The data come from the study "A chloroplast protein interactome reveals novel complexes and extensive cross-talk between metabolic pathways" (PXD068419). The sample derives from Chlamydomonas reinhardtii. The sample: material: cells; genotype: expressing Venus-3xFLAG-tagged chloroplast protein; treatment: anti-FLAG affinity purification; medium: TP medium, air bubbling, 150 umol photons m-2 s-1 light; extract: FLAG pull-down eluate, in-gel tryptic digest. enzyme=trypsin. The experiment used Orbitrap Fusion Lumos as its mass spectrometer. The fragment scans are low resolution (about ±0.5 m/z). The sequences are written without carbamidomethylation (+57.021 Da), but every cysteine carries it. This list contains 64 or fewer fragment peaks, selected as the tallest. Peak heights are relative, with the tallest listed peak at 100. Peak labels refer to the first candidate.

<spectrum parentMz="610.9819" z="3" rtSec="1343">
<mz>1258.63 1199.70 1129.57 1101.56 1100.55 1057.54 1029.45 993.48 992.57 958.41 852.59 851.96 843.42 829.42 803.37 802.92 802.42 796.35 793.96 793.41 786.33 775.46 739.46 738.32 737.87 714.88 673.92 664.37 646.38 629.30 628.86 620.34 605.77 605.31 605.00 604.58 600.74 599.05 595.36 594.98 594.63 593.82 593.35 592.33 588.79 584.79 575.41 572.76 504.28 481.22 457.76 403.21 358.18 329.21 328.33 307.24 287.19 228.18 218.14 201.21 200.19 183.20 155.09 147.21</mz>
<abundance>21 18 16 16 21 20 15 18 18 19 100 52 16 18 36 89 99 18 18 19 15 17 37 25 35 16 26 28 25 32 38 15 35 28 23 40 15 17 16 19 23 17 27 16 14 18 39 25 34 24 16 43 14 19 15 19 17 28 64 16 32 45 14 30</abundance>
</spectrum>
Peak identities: y1+ +K at 147.21, y2+ +A at 218.14, y4+ +GQ at 403.21, y5+ +T at 504.28, y6+ +A at 575.41, y7+ +A at 646.38, y8+ +E at 775.46, y12++ at 594.98, y14++ +AS at 673.92, y15++ +Q at 737.87, y16++ +E at 802.42, y17++ +V at 851.96, b2+ +KV at 228.18, b8++ at 457.76, b11++ +AAE at 593.35, b12++ +A at 628.86, b13++ +A at 664.37, b14++ +T at 714.88, y9-NH3+ at 829.42, y13-NH3+ at 1258.63, y16-H2O++ at 793.41, a2+ or y2-H2O+ at 200.19, a3+ or y3-NH3+ at 329.21, b11-NH3++ or b11-H2O++ at 584.79, precursor-H2O+++ at 605.31
Top candidate: KVEQASRDAAEAATGQAK, firm, 99%
Modified residues: none; Chemical formula: C74H127N25O29; Error: +0.4 ppm; Explained intensity: 45%; Bond coverage: 13 of 17; Observed mass: 1829.924 Da; Order not shown by the fragments: A5-S6, R7-D8, G15-Q16